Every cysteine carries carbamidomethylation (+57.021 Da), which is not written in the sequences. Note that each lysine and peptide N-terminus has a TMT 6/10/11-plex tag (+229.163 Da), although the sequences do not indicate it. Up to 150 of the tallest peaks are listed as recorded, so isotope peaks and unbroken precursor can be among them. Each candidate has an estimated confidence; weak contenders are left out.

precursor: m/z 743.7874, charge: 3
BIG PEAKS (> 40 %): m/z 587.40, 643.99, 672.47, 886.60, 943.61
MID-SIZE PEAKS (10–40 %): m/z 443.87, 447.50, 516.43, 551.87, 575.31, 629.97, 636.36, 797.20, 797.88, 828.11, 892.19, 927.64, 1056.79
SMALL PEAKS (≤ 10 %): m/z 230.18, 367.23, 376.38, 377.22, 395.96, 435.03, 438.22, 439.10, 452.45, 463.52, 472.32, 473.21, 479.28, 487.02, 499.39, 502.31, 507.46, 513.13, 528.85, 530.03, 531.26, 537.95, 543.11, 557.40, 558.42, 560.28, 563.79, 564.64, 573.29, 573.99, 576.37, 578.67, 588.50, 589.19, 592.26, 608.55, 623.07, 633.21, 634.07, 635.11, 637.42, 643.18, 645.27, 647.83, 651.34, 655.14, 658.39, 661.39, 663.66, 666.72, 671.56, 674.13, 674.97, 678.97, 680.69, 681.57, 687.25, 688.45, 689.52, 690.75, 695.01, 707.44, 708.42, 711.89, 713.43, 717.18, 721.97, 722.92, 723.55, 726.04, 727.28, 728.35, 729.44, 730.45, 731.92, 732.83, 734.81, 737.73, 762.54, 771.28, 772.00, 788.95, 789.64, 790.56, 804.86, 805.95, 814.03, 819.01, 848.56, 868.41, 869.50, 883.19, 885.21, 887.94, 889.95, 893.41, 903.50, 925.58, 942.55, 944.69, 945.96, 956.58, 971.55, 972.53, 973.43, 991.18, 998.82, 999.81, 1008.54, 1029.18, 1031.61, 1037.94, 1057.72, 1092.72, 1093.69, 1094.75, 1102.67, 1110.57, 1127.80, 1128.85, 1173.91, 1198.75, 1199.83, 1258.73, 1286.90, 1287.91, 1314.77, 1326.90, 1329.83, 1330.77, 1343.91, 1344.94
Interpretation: GLVHPGLQAALGPTLQAK 0.99
Chemical formula: C96[13C]8H175N25[15N]2O26
Precursor mass error: -0.3 ppm
Matched intensity: 72%
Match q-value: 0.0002
Protein: Uncharacterized protein (PAPYR_9435, A0ABQ8UAZ2)
Position in protein: 361-378
Fragment matches: 672.47 = b12 2+; 643.99 = b11 2+; 587.40 = b10 2+; 943.61 = y7; 886.60 = y6; 551.87 = b9 2+; 636.36 = b4; 575.31 = y3; 516.43 = b8 2+; 797.88 = y14 2+; 1056.79 = y8; 443.87 = y6 2+; 447.50 = y2; 927.64 = b17 2+; 892.19 = b16 2+; 828.11 = b15 2+; 944.69 = y7 iso1; 376.38 = y1; 1127.80 = y9; 819.01 = b15-H2O 2+; 688.45 = y4; 1343.91 = b12; 1286.90 = b11; 637.42 = b4 iso1; 499.39 = b3; 1198.75 = y10; 1128.85 = y9 iso1; 1057.72 = y8 iso1; 576.37 = y3 iso1; 925.58 = y7-H2O; 558.42 = y3-NH3; 1173.91 = b10; 1102.67 = b9; 903.50 = b7; 1344.94 = b12 iso1; 1287.91 = b11 iso1; 377.22 = y1 iso1; 689.52 = y4 iso1; 1199.83 = y10 iso1

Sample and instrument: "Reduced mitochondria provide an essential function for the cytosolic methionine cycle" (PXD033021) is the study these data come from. Sample species: Paratrimastix pyriformis. Proteins were proteolysed with trypsin. The instrument was Orbitrap Fusion, and the fragmentation method was CID. Fragment m/z values are accurate only to about 0.5.